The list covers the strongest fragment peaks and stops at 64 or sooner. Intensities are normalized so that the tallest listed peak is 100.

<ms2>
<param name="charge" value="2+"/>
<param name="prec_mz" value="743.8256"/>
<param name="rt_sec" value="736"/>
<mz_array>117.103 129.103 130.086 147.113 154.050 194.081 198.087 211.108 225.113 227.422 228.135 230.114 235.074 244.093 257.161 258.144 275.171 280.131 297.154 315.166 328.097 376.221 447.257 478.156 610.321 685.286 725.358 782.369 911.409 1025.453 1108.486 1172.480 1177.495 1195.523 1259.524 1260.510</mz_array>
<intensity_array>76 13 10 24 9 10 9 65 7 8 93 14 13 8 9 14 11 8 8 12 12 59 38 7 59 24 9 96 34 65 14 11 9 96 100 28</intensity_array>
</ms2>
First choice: VQSM(ox)NEGDYATQK
Confidence: 0.99
Modified residues: oxidation on M4 | Precursor error: -2.6 ppm | Matched intensity: 82% | Backbone bonds with an ion: 10 of 12 | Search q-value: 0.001 | Neutral mass: 1485.637 Da
Identified fragments: y1-18 129.103; y1-17 130.086; y1 147.113; b2-17 211.108; b2 228.135; internal-TQ 230.114; internal-SM(ox) 235.074; internal-NE 244.093; y2-18 257.161; y2-17 258.144; y2 275.171; b3-18 297.154; b3 315.166; y3 376.221; y4 447.257; y5 610.321; y12-18(2+) 685.286; y7 782.369; y8 911.409; y9 1025.453; y10-64 1108.486; y10 1172.480; y11-64 1195.523; y11 1259.524

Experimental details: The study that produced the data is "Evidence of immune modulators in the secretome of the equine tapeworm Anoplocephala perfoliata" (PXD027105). Adult equine tapeworms were maintained in vitro and their secretome was fractionated by size exclusion chromatography into extracellular vesicles (EVs) and EV-depleted excretory-secretory products (ESP). Proteomics profiled whole EVs, trypsin-shaved EV surface proteins and EV-depleted ESP to identify putative immune modulators, searched against a new de novo transcriptome. Conditions of this sample: organism: Anoplocephala perfoliata; material: excretory-secretory products (culture supernatant of adult worms); medium: supplemented DMEM; time: 5 h in vitro maintenance. Peptides were generated by digestion with trypsin. For these measurements the instrument was Q Exactive HF.